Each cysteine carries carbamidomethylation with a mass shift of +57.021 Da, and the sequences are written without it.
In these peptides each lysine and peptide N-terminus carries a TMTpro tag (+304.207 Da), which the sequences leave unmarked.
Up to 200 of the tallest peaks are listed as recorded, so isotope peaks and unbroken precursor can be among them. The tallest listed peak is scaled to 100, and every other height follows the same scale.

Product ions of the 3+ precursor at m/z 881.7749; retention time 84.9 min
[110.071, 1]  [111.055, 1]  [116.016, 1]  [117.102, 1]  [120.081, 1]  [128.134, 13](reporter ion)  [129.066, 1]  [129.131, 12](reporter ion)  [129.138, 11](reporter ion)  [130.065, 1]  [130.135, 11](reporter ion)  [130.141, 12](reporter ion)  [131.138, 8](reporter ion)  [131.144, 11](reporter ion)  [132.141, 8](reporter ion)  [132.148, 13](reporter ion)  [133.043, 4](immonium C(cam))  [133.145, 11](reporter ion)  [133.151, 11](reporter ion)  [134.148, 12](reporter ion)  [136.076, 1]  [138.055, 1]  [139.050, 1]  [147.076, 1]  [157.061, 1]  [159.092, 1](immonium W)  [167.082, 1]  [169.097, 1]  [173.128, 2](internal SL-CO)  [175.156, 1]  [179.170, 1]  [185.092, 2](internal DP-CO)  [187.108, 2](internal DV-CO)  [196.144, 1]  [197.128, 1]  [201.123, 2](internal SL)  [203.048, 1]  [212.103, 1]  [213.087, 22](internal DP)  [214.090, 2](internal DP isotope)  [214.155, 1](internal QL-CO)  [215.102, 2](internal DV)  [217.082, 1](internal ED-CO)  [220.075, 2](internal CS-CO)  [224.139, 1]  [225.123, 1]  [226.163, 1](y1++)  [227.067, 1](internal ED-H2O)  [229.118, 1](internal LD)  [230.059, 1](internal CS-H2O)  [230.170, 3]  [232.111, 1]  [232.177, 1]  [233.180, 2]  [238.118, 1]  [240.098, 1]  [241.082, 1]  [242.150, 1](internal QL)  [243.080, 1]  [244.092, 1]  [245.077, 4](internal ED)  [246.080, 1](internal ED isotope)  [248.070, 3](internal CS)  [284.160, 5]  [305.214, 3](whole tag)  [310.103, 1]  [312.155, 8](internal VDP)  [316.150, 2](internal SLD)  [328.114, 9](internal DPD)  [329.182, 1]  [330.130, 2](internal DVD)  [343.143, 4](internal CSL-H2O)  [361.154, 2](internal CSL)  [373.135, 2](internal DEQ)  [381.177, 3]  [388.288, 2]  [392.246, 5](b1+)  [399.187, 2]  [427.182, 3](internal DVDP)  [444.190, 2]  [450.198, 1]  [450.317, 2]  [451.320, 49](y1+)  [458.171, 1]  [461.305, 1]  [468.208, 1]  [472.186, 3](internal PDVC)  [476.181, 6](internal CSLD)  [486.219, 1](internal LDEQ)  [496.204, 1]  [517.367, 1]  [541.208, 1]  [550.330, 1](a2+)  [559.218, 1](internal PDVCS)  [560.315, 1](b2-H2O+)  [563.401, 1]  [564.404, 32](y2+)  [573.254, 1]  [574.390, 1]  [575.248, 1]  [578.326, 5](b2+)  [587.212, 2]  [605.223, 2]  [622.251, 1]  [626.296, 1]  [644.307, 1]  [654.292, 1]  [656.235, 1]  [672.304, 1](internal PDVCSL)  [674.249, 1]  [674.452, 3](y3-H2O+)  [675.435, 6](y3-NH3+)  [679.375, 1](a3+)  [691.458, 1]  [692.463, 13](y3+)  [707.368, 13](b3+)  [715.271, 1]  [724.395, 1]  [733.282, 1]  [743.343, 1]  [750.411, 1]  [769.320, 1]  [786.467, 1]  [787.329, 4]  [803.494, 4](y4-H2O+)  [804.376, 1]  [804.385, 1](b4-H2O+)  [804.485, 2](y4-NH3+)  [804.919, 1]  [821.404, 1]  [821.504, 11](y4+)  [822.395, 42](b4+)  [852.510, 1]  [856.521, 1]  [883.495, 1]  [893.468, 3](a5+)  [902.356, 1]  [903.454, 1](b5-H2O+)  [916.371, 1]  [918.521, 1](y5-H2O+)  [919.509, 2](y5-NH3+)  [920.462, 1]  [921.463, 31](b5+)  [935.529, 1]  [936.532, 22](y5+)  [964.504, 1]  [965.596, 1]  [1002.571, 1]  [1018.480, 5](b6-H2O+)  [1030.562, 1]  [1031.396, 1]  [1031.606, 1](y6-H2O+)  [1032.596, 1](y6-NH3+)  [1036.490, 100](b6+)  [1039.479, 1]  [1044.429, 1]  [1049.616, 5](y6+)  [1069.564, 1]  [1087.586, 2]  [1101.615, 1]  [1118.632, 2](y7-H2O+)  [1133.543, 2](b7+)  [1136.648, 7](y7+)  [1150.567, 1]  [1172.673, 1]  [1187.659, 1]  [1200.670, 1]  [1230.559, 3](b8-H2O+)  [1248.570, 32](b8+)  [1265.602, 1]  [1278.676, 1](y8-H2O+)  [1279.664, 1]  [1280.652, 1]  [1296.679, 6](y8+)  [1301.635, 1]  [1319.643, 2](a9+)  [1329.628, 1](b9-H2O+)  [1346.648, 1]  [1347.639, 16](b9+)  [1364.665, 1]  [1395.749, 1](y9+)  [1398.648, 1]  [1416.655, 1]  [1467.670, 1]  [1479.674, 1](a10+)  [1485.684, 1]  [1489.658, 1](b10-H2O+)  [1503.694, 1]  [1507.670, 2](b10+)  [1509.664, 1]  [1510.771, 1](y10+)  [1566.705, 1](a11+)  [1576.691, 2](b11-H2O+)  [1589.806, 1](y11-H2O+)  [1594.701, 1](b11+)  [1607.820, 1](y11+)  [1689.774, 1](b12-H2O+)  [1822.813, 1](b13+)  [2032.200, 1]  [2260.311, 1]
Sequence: SWEDVDPDVCSLDEQLK
Estimated probability: 99%
PTMs: only the fixed ones | Precursor mass error: -0.1 ppm | Bonds covered: 16 of 16 | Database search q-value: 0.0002

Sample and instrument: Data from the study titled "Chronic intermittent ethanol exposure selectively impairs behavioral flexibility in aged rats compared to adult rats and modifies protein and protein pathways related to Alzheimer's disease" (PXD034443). Origin (species): Rattus norvegicus. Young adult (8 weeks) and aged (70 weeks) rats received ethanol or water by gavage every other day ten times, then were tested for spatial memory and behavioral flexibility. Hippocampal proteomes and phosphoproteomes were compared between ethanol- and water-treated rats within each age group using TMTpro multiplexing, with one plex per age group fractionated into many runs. The sample: material: hippocampus; time: aged (70 weeks old at start); tmt mix: ethanol gavage and water gavage rats; fraction: 12. Proteins were digested with trypsin. Acquired on Q Exactive HF.